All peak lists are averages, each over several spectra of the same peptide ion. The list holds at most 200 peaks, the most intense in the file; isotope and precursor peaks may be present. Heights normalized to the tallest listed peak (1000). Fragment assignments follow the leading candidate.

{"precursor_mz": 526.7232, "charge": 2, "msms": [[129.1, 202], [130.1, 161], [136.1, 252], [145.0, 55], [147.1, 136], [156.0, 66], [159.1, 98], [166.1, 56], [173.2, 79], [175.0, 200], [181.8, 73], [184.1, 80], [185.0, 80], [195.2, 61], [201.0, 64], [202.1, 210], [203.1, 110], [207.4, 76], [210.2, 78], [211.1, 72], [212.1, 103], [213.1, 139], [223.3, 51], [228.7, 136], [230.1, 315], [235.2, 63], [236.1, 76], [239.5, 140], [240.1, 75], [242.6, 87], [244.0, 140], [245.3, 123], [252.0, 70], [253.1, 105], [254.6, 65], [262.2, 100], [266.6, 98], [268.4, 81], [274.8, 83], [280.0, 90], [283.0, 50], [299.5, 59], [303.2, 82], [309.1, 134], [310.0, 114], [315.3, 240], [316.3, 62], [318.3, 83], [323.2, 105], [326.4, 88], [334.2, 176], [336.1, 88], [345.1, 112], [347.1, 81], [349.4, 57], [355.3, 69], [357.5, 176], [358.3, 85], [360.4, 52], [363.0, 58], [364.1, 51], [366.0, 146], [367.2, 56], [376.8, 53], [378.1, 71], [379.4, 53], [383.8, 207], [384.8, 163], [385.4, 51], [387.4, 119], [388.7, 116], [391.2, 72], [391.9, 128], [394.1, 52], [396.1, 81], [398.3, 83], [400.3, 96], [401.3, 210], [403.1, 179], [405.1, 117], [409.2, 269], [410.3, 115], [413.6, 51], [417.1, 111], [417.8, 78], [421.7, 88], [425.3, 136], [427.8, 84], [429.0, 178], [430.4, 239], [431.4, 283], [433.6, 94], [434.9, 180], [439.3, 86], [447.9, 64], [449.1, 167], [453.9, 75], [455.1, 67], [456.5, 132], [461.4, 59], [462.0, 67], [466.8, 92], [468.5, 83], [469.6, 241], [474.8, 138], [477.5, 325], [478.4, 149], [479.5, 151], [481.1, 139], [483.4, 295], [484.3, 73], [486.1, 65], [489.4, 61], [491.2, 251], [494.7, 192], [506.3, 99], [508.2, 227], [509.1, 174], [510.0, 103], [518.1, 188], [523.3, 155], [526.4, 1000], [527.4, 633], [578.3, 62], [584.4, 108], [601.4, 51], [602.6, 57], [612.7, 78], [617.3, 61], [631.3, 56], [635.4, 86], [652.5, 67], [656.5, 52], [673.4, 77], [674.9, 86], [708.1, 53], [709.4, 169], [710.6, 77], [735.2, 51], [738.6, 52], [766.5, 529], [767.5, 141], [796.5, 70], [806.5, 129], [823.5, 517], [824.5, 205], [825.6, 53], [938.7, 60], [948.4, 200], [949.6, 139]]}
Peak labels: 766.5 (y7), 823.5 (y8), 230.1 (b2), 409.2 (y3), 401.3 (b5), 202.1 (a2), 383.8 (y7^2+), 824.5 (y8 isotope), 518.1 (precursor-H2O^2+), 709.4 (y6), 523.3 (y4), 767.5 (y7 isotope), 212.1 (b2-H2O), 262.2 (y2)
Hits:
1. NDGGGENFSR, high, 99%
Mods: none; Monoisotopic mass: 1051.4319 Da; Share of listed intensity explained: 17%

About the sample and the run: Derived from Zea mays. The method of fragmentation was HCD. Low-resolution MS/MS; allow 0.5 m/z on fragment masses.